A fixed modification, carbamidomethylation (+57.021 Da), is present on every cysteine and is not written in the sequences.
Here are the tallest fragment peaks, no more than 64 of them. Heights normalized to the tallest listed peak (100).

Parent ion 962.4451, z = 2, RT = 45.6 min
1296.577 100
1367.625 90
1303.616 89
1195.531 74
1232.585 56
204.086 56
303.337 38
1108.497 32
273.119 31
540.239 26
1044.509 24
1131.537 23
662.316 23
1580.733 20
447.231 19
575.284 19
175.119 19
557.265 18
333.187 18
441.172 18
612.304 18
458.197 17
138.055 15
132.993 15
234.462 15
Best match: ASNAGGVATSGLEM[Oxidation]SQNSAR
Est. probability: 99%
Modifications: oxidation on M14 | Elemental formula: C74H126N26O32S | Precursor mass error: +0.2 ppm | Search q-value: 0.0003 | Stretches of unproven order: A1-N3, G11-M14, S18-A19
Identified fragments: [(1296.577, "y12"), (1367.625, "y13"), (1303.616, "y13-CH4SO"), (1195.531, "y11"), (1232.585, "y12-CH4SO"), (1108.497, "y10"), (273.119, "b3"), (540.239, "b7-NH3"), (1131.537, "y11-CH4SO"), (662.316, "y6"), (1580.733, "y16"), (447.231, "y4"), (575.284, "y5"), (175.119, "y1"), (557.265, "b7"), (333.187, "y3"), (441.172, "b6-NH3"), (458.197, "b6")]

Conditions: The peptides result from digestion with trypsin. Instrument | Q Exactive HF.